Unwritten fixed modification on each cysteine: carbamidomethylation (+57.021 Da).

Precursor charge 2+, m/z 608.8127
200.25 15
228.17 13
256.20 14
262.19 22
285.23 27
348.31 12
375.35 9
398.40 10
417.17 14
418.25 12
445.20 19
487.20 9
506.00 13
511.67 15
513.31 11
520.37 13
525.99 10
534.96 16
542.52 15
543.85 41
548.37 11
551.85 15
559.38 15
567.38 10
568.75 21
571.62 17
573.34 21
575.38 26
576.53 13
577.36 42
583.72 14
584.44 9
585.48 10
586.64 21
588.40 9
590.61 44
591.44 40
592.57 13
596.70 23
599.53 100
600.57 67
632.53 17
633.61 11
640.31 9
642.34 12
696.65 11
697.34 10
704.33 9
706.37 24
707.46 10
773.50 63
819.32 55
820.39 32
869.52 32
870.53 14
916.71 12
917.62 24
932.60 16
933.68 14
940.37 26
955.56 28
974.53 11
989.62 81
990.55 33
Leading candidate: NLGLDEAEISR, 99%
Mods: none; Molecular formula: C50H85N15O20; Monoisotopic mass: 1215.6095 Da; Intensity explained: 38%; Precursor neutral mass: 1215.611 Da; Order taken from the database: A7-E8, S10-R11
Explained peaks: 599.53 is precursor-H2O^2+ | 989.62 is y9 | 819.32 is y7 | 990.55 is y9 isotope | 820.39 is y7 isotope | 955.56 is b9 | 285.23 is b3 | 575.38 is y5 | 262.19 is y2 | 932.60 is y8 | 551.85 is y10^2+ | 200.25 is a2 | 576.53 is y5 isotope | 228.17 is b2 | 642.34 is b6 | 513.31 is b5 | 398.40 is b4 | 704.33 is y6 | 375.35 is y3

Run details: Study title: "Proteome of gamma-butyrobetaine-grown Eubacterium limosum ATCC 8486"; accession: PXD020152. organism=Eubacterium limosum. Recorded for this sample: strain: ATCC 8486; genome: CP019962.1; material: cells; treatment: gamma-butyrobetaine as growth substrate; dose: 50 mM; medium: defined anaerobic low salt medium. Peptides were generated by digestion with trypsin. The instrument in this experiment was Orbitrap Fusion. Fragments were measured at unit resolution, so match them within 0.5 m/z.